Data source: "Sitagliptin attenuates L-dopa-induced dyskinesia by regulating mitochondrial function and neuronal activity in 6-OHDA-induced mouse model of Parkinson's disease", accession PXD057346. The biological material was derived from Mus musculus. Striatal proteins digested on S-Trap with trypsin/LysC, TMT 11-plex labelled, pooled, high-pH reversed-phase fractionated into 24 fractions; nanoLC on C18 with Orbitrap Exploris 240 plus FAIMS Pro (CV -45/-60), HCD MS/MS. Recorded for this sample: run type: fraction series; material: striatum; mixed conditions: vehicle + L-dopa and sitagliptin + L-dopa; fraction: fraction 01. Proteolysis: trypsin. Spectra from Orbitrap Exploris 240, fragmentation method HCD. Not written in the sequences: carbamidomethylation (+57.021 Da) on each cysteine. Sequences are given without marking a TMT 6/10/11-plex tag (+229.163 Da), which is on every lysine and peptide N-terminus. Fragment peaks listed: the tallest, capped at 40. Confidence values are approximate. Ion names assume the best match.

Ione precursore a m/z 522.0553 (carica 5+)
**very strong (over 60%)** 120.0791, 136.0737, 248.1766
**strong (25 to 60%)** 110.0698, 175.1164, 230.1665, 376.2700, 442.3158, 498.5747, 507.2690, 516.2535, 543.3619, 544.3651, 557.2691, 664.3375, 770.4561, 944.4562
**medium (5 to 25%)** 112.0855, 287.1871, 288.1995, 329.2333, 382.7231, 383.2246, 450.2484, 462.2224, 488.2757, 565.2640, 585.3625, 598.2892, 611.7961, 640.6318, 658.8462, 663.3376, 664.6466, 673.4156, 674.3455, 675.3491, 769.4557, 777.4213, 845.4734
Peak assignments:
m/z 175.1164: y1 +R
m/z 598.2892: y4 +FFE
m/z 557.2691: y8^2+
m/z 462.2224: y10^3+ +RD
m/z 565.2640: y13^3+ +PPD
m/z 287.1871: b1 +G
m/z 450.2484: b2 +Y
m/z 507.2690: b3 +G
m/z 611.7961: b9^2+
m/z 498.5747: b11^3+ +RD
m/z 112.0855: R-17 immonium
m/z 120.0791: F immonium
m/z 136.0737: Y immonium
m/z 230.1665: cleaved tag
ID: GYGYSRPPDRDFPRDFFER
Confidence: fairly high
Calculated mass: 2605.2665 Da
Explained intensity: 43%
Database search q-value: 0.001
From protein: Serine hydrolase BPHL (Bphl, Q8R164)
Position in protein: 98-116
Organism: Mus musculus
Observed mass: 2605.240 Da